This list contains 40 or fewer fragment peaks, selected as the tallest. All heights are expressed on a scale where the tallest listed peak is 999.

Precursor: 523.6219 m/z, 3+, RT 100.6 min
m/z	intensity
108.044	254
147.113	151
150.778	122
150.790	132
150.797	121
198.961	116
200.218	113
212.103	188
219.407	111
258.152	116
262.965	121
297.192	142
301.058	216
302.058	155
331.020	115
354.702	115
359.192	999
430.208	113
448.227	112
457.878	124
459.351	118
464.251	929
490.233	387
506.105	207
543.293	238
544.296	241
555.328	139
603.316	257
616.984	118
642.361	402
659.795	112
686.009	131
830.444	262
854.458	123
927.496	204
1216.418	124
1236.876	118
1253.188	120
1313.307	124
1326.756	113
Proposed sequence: DKWLVPGGIIMPDK
Estimated confidence: 99%
Not ruled out: nothing close
Modifications: none
Elemental formula: C73H117N17O19S
Monoisotopic mass: 1567.8432 Da
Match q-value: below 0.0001
Protein match: Protein arginine N-methyltransferase 1 (PRMT1, A8IEF3)
Protein positions: 156-169
Neutral mass: 1567.844 Da
Residues the ladder does not order: D1-W3, G7-I9, P12-D13
Peak annotations:
y1	147.113
PGG internal	212.103
y3	359.192
b3	430.208
y9²⁺	464.251
y4	490.233
b4	543.293
y5	603.316
b5	642.361
y8	830.444
y9	927.496

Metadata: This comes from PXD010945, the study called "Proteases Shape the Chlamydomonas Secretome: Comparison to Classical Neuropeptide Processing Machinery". Organism(s): Chlamydomonas reinhardtii. Conditions of this sample: material: soluble secretome of mating gametes; extract: SDS-PAGE gel slice, tryptic digest. Digestion: trypsin. Instrument | Orbitrap Fusion.